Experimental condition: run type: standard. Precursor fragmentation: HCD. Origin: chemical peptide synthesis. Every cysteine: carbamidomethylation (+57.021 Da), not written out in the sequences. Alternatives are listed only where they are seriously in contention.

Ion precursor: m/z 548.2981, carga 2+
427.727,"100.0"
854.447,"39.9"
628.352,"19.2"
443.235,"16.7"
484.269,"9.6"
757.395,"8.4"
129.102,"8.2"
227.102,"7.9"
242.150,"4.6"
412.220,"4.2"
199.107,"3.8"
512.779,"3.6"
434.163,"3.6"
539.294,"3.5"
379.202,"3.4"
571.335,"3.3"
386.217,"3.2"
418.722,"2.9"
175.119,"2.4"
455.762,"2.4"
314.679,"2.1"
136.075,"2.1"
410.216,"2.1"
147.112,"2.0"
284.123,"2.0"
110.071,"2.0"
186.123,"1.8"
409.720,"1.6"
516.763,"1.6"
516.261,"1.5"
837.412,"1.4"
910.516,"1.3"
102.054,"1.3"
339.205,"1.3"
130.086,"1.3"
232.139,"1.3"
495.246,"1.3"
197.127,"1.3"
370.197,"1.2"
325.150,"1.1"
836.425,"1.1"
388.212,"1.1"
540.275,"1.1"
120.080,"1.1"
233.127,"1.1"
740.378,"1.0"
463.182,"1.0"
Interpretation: AGLPEGKGPGGR 0.99
Mods: none
Mass error: -1.5 ppm
Share of listed intensity explained: 85%
Bonds covered: 10 of 11
Observed mass: 1094.582 Da
Residues the ladder does not order: P9-G10
Assignments: 175.119 (y1 +R); 232.139 (y2 +G); 386.217 (y4 +PG); 443.235 (y5 +G); 571.335 (y6 +K); 628.352 (y7 +G); 314.679 (y7^2); 757.395 (y8 +E); 379.202 (y8^2); 854.447 (y9 +P); 427.727 (y9^2); 484.269 (y10^2 +L); 512.779 (y11^2 +G); 242.150 (b3 +AGL); 339.205 (b4 +P); 370.197 (y8-H2O^2); 418.722 (y9-H2O^2); 539.294 (p-H2O^2); 186.123 (int(GK)); 199.107 (int(PE-CO)); 227.102 (int(PE)); 284.123 (int(PEG)); 412.220 (int(PEGK)); 102.054 (imm E)